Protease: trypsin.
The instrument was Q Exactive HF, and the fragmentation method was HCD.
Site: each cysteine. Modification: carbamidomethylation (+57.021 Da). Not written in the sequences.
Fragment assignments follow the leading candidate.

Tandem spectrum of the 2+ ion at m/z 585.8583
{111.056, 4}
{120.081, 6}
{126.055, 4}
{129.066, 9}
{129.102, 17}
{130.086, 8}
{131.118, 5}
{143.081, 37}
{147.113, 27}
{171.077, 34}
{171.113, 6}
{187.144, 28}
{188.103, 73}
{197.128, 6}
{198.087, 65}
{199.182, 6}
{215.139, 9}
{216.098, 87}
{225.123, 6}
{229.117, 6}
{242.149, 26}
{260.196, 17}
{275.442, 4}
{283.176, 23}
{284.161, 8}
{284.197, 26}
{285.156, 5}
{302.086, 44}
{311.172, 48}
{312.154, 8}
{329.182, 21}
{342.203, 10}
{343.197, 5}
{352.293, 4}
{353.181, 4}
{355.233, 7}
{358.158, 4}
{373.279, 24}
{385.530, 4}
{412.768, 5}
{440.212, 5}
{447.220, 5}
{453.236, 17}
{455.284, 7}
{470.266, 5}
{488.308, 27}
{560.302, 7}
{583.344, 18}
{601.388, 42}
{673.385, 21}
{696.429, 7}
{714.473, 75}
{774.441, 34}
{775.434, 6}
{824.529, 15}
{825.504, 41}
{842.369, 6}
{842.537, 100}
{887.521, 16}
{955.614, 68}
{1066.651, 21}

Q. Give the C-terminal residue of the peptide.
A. Lysine, written K.

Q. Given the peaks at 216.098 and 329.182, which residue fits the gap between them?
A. Between the peaks lies a gap of 113.084, matching leucine or isoleucine (L/I), for which the residue mass is 113.084.

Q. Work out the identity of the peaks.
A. y1 at 147.113 | y2 at 260.196 | y3 at 373.279 | y4 at 488.308 | y5 at 601.388 | y6 at 714.473 | y7 at 842.537 | y8 at 955.614 | b2 at 216.098 | b3 at 329.182 | y1-H2O at 129.102 | y1-NH3 at 130.086 | y7-H2O at 824.529 | y7-NH3 at 825.504 | y7-H2O^2 at 412.768 | b2-H2O at 198.087 | b3-H2O at 311.172 | b3-NH3 at 312.154 | b4-NH3 at 440.212 | a2 at 188.103 | internal TI-CO at 187.144 | internal TI-H2O at 197.128 | internal TI at 215.139 | internal LD at 229.117 | internal IQ at 242.149 | internal ILD at 342.203 | internal TIQ at 343.197 | internal IQI at 355.233 | internal ILDL at 455.284

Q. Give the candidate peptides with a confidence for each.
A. NTIQILDLLK, 99%